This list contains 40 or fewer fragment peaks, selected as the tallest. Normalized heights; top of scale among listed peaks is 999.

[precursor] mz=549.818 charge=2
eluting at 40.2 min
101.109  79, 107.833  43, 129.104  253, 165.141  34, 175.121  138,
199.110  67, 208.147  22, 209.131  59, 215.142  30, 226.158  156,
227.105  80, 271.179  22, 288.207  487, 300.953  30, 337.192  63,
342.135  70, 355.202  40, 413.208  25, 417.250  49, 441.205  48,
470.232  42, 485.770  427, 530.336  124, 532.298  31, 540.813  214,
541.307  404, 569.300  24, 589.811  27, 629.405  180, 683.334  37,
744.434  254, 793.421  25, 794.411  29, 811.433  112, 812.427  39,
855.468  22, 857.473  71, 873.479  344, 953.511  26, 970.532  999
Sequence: KPEDVLEIR (confident, 99%)
PTMs: none | Molecular formula: C48H83N13O16 | Calculated mass: 1097.6081 Da | Share of listed intensity explained: 87% | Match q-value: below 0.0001 | From protein: Pyruvate kinase (pyk, A0AB35G0F5) | Position in protein: 197-205 | Precursor neutral mass: 1097.621 Da
Peaks accounted for: {"y8": 970.532, "y2": 288.207, "y8++": 485.770, "p-NH3++": 541.307, "y7": 873.479, "y6": 744.434, "p-H2O++": 540.813, "y5": 629.405, "b2": 226.158, "y1": 175.121, "y4": 530.336, "b7": 811.433, "b4-NH3++": 227.105, "a1": 101.109, "int PED": 342.135, "b3-H2O": 337.192, "b2-NH3": 209.131, "y3": 417.250, "int PEDV": 441.205, "b4": 470.232, "b3": 355.202, "int PEDVLE": 683.334, "y8-NH3": 953.511, "b7-H2O": 793.421, "b5": 569.300, "b2-H2O": 208.147, "y7-H2O": 855.468, "y2-NH3": 271.179}

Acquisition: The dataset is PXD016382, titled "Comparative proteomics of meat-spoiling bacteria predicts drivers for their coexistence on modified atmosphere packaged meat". Sample details: material: bacterial cells; medium: meat simulation medium; time: exponential growth phase. The digest was prepared with trypsin. Fragmentation was carried out by HCD, with Q Exactive HF-X as the instrument.